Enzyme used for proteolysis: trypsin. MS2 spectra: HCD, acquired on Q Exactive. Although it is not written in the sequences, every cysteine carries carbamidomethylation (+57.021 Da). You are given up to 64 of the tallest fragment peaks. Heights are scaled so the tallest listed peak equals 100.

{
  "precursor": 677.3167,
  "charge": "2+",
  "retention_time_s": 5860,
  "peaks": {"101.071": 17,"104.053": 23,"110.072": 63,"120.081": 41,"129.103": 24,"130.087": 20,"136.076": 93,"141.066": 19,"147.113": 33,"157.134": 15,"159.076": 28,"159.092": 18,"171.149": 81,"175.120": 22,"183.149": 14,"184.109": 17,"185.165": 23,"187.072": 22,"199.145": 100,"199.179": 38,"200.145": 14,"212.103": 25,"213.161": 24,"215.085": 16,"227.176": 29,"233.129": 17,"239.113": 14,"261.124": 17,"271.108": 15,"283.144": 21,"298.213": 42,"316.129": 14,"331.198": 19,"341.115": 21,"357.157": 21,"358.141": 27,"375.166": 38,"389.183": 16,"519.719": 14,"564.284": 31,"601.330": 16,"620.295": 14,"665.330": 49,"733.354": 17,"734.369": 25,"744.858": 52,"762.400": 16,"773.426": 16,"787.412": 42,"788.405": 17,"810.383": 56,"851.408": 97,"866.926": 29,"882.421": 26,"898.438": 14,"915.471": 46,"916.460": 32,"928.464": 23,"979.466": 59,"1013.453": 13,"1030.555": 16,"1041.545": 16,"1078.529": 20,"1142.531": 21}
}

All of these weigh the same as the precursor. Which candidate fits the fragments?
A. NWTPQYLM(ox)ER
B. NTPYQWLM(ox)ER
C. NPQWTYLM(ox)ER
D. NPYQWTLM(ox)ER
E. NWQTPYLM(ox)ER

Chosen: D (NPYQWTLM(ox)ER). How many b and y ions does each candidate match? 3 for A, 3 for B, 5 for C, 9 for D and 3 for E.

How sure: 0.99
Fragment matches: 101.071 -> imm. Q | 104.053 -> imm. M | 136.076 -> imm. Y | 159.092 -> imm. W | 175.120 -> y1 | 184.109 -> a2 | 212.103 -> b2 | 357.157 -> b3-H2O | 358.141 -> b3-NH3 | 375.166 -> b3 | 389.183 -> int(PYQ) | 564.284 -> y4 | 601.330 -> y5-CH4SO | 620.295 -> y9^2 | 665.330 -> y5 | 787.412 -> y6-CH4SO | 851.408 -> y6 | 915.471 -> y7-CH4SO | 979.466 -> y7 | 1078.529 -> y8-CH4SO | 1142.531 -> y8